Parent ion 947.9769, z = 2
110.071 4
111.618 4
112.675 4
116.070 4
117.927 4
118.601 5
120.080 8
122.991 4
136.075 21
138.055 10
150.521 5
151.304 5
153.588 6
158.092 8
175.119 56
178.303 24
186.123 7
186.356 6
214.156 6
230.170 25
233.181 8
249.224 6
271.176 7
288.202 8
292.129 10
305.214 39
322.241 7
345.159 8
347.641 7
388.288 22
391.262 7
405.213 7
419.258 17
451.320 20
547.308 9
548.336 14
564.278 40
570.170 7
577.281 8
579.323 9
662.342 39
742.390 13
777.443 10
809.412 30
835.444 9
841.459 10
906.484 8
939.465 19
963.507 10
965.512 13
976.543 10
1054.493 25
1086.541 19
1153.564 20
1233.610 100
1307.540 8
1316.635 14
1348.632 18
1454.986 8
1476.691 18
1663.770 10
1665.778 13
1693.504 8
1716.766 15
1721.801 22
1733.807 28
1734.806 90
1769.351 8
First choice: (tmtpro)-NQDFMNVYYQIR
Est. probability: 99%
Modified residues: a TMTpro tag on the N-terminus
Theoretical neutral mass: 1893.9368 Da
Mass error: +1.3 ppm
Bond coverage: 9 of 11
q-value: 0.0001
Precursor neutral mass: 1893.939 Da
Order not fixed by the main ion series: M5-N6, Y9-Q10
Peak annotations: 120.080 immonium F; 136.075 immonium Y; 158.092 y_1-NH3; 175.119 y_1; 271.176 y_2-NH3; 288.202 y_2; 292.129 YQ internal; 305.214 whole tag; 345.159 MNV internal; 391.262 a_1; 405.213 YQI internal; 419.258 b_1; 579.323 y_4; 662.342 b_3; 742.390 y_5; 809.412 b_4; 841.459 y_6; 939.465 parent-NH3++; 1054.493 b_6; 1086.541 y_8; 1153.564 b_7; 1233.610 y_9; 1316.635 b_8; 1348.632 y_10; 1476.691 y_11

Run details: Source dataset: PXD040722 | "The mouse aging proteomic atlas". The sample analysed here came from Mus musculus. Sample details: strain: C57BL/6J; genotype: wild type; mixed in run: ages 6, 15, 24 and 30 months. Enzymatic digestion was performed using trypsin. Instrument for these spectra: Orbitrap Fusion Lumos.